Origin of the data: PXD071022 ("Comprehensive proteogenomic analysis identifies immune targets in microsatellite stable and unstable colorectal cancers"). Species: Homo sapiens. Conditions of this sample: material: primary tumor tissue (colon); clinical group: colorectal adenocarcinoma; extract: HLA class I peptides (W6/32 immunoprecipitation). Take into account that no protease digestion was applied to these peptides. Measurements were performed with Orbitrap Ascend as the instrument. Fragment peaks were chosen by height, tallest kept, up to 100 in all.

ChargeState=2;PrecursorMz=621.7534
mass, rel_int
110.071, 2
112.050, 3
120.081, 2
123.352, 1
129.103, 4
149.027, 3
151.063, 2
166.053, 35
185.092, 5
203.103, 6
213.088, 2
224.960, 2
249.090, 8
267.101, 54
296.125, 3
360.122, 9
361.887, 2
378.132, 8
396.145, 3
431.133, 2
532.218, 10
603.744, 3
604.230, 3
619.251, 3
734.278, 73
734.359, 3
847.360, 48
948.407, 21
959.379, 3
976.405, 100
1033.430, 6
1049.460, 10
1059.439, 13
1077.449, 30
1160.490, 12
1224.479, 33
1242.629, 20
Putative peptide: REMDSDIETM(ox) - 99%
Chemical formula: C47H79N13O22S2
Theoretical neutral mass: 1241.4904 Da
Matched intensity: 78%
Bonds covered: 6 of 9
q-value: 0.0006
From protein: DCC-interacting protein 13-alpha (APPL1, Q9UKG1)
Location: 238-247
Protein's organism: Homo sapiens
Measured neutral mass: 1241.492 Da
Residues the ladder does not order: R1-D4
Annotated peaks: 166.053 -> y1; 267.101 -> y2; 396.145 -> y3; 532.218 -> b4; 619.251 -> b5; 734.278 -> b6; 847.360 -> b7; 976.405 -> b8; 1077.449 -> b9; 203.103 -> y2-CH4SO; 249.090 -> y2-H2O; 378.132 -> y3-H2O; 959.379 -> b8-NH3; 1059.439 -> b9-H2O; 948.407 -> a8; 1049.460 -> a9